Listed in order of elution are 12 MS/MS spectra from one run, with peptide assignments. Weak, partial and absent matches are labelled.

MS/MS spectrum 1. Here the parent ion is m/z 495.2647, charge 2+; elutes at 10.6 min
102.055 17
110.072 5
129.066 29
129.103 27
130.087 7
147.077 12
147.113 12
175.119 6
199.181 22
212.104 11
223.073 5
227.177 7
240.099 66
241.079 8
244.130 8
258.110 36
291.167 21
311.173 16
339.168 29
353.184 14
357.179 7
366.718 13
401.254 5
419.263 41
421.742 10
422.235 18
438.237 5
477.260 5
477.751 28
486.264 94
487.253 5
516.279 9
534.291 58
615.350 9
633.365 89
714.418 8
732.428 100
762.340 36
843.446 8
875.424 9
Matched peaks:
147.113 → y1
291.167 → y3
419.263 → y4
534.291 → y5
633.365 → y6
732.428 → y7
366.718 → y7^2
258.110 → b2
357.179 → b3
129.103 → y1-H2O
130.087 → y1-NH3
401.254 → y4-H2O
516.279 → y5-H2O
615.350 → y6-H2O
714.418 → y7-H2O
421.742 → y8-H2O^2
422.235 → y8-NH3^2
240.099 → b2-H2O
339.168 → b3-H2O
438.237 → b4-H2O
102.055 → a1
486.264 → p-H2O^2
244.130 → internal DK
Top hit: EQVVDKGSK - fairly confident
Theoretical neutral mass: 988.5189 Da; Matched intensity: 75%; Measured neutral mass: 988.515 Da; Residues the ladder does not order: E1-Q2, G7-S8

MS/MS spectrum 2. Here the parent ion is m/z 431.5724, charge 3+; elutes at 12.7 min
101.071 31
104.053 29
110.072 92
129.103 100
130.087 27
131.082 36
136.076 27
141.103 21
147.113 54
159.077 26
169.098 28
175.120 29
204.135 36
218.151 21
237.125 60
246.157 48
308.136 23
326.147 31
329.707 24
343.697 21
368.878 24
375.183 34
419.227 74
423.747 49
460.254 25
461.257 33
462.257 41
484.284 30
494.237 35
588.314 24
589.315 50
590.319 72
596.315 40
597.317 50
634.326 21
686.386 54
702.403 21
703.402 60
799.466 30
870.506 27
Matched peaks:
147.113 → y1
419.227 → y4
686.386 → y7
343.697 → y7^2
799.466 → y8
870.506 → y9
484.284 → y10^2
368.878 → y11^3
326.147 → b3
494.237 → b5
129.103 → y1-H2O
130.087 → y1-NH3
308.136 → b3-H2O
589.315 → b6-H2O
101.071 → immonium Q
110.072 → immonium H
Top hit: TSHPAIAT[Dehydrated]LGSQK - fairly confident
Theoretical neutral mass: 1291.6884 Da; Matched intensity: 45%; Measured neutral mass: 1291.695 Da; Residues the ladder does not order: T1-S2, A7-L9, G10-Q12

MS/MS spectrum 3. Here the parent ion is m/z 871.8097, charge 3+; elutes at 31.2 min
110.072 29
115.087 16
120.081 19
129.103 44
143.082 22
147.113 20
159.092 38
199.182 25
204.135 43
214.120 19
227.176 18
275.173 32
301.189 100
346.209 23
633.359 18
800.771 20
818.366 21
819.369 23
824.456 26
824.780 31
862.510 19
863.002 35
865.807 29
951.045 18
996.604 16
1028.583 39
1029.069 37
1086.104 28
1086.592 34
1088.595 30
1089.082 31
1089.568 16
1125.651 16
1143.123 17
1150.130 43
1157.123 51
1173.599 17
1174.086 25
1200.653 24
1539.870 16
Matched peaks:
147.113 → y1
204.135 → y2
301.189 → y3
1028.583 → y20^2
1086.104 → y21^2
1150.130 → y23^2
1200.653 → y24^2
800.771 → y24^3
143.082 → b2
214.120 → b3
1088.595 → b23^2
1157.123 → b24^2
129.103 → y1-H2O
115.087 → a2
865.807 → p-H2O^3
199.182 → internal LL-CO
227.176 → internal LL
110.072 → immonium H
Top hit: AAATGADGVGLLRAE[Methyl]HMILGTGVHPGK - doubtful; alternatively AAATGADGVGLLR[Methyl]AEHMILGTGVHPGK - doubtful
The doubt is over which residue is modified.
Measured neutral mass: 2612.407 Da

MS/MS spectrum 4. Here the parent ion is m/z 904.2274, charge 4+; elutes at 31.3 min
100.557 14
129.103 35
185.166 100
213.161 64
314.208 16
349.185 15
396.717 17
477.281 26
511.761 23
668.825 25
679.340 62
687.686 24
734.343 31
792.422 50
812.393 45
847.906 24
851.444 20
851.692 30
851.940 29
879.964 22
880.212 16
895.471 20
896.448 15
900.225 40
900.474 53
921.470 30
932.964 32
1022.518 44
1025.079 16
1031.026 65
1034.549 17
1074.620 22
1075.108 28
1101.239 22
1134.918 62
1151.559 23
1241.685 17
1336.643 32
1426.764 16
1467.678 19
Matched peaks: none
Top hit: no reliable match
Measured neutral mass: 3612.880 Da

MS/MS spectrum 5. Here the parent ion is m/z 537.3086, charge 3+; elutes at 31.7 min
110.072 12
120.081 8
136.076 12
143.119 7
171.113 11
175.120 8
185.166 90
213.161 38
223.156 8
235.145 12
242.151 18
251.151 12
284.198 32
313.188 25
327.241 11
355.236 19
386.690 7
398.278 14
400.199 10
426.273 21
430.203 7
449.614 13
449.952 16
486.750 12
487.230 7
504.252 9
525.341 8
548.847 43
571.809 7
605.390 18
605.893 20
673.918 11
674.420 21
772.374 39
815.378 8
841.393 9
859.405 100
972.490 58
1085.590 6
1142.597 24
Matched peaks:
175.120 → y1
504.252 → y5
772.374 → y9
386.690 → y9^2
859.405 → y10
430.203 → y10^2
972.490 → y11
486.750 → y11^2
1142.597 → y13
213.161 → b2
284.198 → b3
355.236 → b4
525.341 → b6
487.230 → y5-NH3
841.393 → y10-H2O
185.166 → a2
327.241 → a4
143.119 → internal VA-CO
171.113 → internal VA
242.151 → internal VAA
313.188 → internal AAIG
Top hit: IVAAIGLLSGT[Dehydrated]GAANSGR - fairly confident
Theoretical neutral mass: 1608.8948 Da; Matched intensity: 67%; Measured neutral mass: 1608.904 Da; Residues the ladder does not order: I1-V2, G10-A13, A14-G17

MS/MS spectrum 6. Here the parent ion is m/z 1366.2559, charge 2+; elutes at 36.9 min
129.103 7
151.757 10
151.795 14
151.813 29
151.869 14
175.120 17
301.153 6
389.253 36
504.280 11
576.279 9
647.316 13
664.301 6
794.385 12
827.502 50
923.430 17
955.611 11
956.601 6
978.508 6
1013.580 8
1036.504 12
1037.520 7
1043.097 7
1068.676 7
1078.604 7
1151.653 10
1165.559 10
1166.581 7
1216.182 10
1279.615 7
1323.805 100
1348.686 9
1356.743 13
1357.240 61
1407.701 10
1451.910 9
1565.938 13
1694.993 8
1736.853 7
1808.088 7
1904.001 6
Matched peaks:
175.120 → y1
389.253 → y3
504.280 → y4
827.502 → y7
955.611 → y8
1068.676 → y9
1323.805 → y12
1451.910 → y13
1565.938 → y14
1694.993 → y15
1808.088 → y16
1151.653 → y20^2
301.153 → b4
576.279 → b6
647.316 → b7
794.385 → b8
923.430 → b9
1036.504 → b10
1165.559 → b11
1279.615 → b12
1407.701 → b13
1904.001 → b18
1356.743 → p-H2O^2
1357.240 → p-NH3^2
Top hit: SGGVQFAFELENKPGTLKPIIDTLR picked at isotope +1 - confident
Theoretical neutral mass: 2729.4752 Da; Matched intensity: 75%; Measured neutral mass: 2730.497 Da (M+1 peak); Residues the ladder does not order: S1-V4, P14-T16, P19-I21, T23-L24

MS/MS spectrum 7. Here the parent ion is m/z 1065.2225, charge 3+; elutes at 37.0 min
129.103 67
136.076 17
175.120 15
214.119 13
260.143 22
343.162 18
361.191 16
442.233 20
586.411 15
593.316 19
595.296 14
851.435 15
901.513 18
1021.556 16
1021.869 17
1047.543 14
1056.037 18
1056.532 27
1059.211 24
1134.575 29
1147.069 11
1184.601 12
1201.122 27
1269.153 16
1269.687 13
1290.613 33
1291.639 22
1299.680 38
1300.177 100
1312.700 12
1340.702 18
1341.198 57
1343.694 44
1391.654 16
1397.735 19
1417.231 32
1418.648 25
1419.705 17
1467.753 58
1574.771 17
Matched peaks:
175.120 → y1
1056.532 → y18^2
1134.575 → y20^2
1269.153 → y23^2
1312.700 → y24^2
1341.198 → y25^2
1397.735 → y26^2
1047.543 → y18-H2O^2
1059.211 → p-H2O^3
136.076 → immonium Y
Top hit: LASQLGSGLVGVTYVLDEPSIGLHPRDN[Deamidated]ER - doubtful
Measured neutral mass: 3192.646 Da

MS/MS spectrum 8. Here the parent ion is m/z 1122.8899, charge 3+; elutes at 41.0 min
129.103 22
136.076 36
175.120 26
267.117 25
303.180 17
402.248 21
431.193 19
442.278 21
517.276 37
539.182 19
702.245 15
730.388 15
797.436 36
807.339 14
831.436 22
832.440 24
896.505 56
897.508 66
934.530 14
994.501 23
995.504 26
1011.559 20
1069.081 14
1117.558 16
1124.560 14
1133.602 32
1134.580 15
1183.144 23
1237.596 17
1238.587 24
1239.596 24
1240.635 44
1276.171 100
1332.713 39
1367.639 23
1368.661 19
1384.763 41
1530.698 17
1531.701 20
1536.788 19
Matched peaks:
175.120 → y1
442.278 → y4
1011.559 → y19^2
1069.081 → y20^2
1133.602 → y21^2
1183.144 → y22^2
1240.635 → y23^2
1276.171 → y24^2
1332.713 → y25^2
539.182 → b4
702.245 → b5
1530.698 → b28-H2O^2
267.117 → a2
136.076 → immonium Y
Top hit: YMEDYIADVEDNGQLRVVSGAEQEIVPGIR picked at isotope +1 - fairly confident
Theoretical neutral mass: 3364.6245 Da; Matched intensity: 40%; Measured neutral mass: 3365.648 Da (M+1 peak); Residues the ladder does not order: Y1-D4, N12-V26, P27-I29

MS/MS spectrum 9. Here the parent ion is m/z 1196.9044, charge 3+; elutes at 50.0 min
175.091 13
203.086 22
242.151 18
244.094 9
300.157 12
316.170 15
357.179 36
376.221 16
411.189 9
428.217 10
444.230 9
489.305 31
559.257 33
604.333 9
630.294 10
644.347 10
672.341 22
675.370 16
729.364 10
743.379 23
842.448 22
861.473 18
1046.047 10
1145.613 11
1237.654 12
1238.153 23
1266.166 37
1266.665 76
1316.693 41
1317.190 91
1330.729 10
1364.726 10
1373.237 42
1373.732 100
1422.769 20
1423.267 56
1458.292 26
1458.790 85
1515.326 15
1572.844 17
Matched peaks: none
Top hit: no peptide assigned
Measured neutral mass: 3587.691 Da

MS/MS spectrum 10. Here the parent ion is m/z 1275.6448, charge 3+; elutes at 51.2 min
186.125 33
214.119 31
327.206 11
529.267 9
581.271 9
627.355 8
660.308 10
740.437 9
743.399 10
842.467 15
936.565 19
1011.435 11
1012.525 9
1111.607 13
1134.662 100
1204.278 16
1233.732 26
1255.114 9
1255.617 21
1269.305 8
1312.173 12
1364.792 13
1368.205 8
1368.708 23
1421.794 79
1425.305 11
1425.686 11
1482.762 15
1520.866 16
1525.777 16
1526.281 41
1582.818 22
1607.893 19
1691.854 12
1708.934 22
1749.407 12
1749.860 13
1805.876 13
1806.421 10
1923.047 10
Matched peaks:
581.271 → y4
1011.435 → y8
1255.617 → y21^2
1312.173 → y22^2
1368.708 → y23^2
1482.762 → y25^2
1526.281 → y26^2
1582.818 → y27^2
1691.854 → y29^2
1204.278 → y31^3
214.119 → b2
327.206 → b3
529.267 → b5
660.308 → b6
186.125 → a2
1269.305 → p-H2O^3
Top hit: NVLDSMISDILISQEAERLKITVQ[Deamidated]DSEVDNEYR picked at isotope +1 - tentative; alternatively NVLDSMISDILISQ[Deamidated]EAERLKITVQDSEVDNEYR picked at isotope +1 - tentative
Measured neutral mass: 3823.913 Da (M+1 peak)

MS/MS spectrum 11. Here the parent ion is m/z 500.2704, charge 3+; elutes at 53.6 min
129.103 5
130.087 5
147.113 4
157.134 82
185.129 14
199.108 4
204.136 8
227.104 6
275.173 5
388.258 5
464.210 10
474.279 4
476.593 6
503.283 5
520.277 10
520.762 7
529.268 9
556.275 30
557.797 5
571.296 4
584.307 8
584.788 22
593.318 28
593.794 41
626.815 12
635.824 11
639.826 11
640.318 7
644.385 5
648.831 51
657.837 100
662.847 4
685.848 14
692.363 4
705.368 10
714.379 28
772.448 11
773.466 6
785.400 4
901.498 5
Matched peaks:
147.113 → y1
204.136 → y2
275.173 → y3
388.258 → y4
640.318 → y6
557.797 → y10^2
593.318 → y11^2
657.837 → y12^2
714.379 → y13^2
476.593 → y13^3
185.129 → b2
129.103 → y1-H2O
130.087 → y1-NH3
584.307 → y11-H2O^2
648.831 → y12-H2O^2
705.368 → y13-H2O^2
157.134 → a2
Top hit: AIEALTFLVDLAGK with a potassium ion in place of a proton (+37.956 Da) (unlocalised) - fairly confident
Measured neutral mass: 1497.789 Da

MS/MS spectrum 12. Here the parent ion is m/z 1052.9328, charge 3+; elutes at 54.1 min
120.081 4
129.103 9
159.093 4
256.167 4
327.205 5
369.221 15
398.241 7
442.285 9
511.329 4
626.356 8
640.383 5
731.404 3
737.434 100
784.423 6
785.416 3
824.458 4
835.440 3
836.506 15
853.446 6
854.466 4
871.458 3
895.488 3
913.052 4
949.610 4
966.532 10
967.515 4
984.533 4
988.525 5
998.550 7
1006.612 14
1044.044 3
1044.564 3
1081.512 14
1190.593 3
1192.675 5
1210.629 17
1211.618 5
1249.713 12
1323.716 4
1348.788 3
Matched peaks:
442.285 → y4
640.383 → y6
737.434 → y7
369.221 → y7^2
836.506 → y8
1006.612 → y10
1249.713 → y12
1348.788 → y13
256.167 → b3
327.205 → b4
398.241 → b5
511.329 → b6
626.356 → b7
784.423 → b9
871.458 → b10
984.533 → b11
853.446 → b10-H2O
966.532 → b11-H2O
159.093 → immonium W
Top hit: ALAAALDGTSLPVALVTNEVGWGIVPPTPLGR picked at isotope +1 - fairly confident; alternatively ALAAALDGTSLPVALVTN[Deamidated]EVGWGIVPPTPLGR - doubtful
The 1 Da shift has two readings: isotope or deamidation.
Theoretical neutral mass: 3154.7390 Da; Matched intensity: 67%; Measured neutral mass: 3155.777 Da (M+1 peak); Residues the ladder does not order: A1-A3, G8-T9, P12-E19, G21-W22, G23-I24, P27-T28, P29-R32

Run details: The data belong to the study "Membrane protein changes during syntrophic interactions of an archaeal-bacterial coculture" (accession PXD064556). Organisms in this study: Nitratidesulfovibrio vulgaris str. Hildenborough and Methanococcus maripaludis S2. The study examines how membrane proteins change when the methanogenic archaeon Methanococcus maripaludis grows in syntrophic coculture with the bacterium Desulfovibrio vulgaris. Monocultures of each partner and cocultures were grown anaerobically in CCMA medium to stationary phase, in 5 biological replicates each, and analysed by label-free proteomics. Sample conditions: material: whole cells; medium: CCMA medium, anaerobic, 37 °C; time: stationary phase. Digestion was done with trypsin. The fragmentation method was HCD, and the measurements were made on Orbitrap Exploris 480.